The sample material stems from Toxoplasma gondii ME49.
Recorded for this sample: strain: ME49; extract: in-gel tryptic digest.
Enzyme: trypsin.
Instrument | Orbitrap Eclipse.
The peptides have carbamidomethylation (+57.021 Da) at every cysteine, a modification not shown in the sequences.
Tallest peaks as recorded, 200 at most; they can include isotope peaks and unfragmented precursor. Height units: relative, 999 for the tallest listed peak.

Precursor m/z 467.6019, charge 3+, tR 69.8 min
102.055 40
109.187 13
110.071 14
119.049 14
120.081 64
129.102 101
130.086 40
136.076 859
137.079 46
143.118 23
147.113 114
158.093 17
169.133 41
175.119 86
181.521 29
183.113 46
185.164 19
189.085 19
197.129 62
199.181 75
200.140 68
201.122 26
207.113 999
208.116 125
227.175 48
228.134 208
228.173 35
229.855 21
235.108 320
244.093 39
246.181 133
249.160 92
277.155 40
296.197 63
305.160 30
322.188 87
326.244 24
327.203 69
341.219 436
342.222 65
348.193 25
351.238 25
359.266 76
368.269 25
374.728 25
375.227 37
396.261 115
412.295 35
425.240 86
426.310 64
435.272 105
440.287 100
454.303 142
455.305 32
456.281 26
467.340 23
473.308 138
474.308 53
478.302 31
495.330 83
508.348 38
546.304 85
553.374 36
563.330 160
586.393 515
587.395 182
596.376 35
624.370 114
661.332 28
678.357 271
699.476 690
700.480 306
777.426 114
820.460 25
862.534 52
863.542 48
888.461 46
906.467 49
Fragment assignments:
y1 +R: 175.119
y2 +F: 322.188
y3 +L: 435.272
y4 +Q: 563.330
y5 +D: 678.357
y6 +V: 777.426
y7 +E: 906.467
b2 +KA: 200.140
b4 +PV: 396.261
b5 +V: 495.330
b6 +E: 624.370
y1-NH3: 158.093
y2-NH3: 305.160
y4-NH3: 546.304
y5-NH3: 661.332
y7-H2O: 888.461
b2-NH3: 183.113
b5-NH3: 478.302
b8-H2O: 820.460
a6: 596.376
int. PVV: 296.197
int. PVVE: 425.240
immonium E: 102.055
immonium F: 120.081
First choice: KAPVVEVDQLFR 0.99
Mods: none
Chemical formula: C64H105N17O18
Precursor mass error: +1.1 ppm
Protein match: SWI2/SNF2-containing PHD finger protein (TGME49_236970, S8EW83)
Position in protein: 665-676
Residues the ladder does not order: K1-A2, P3-V4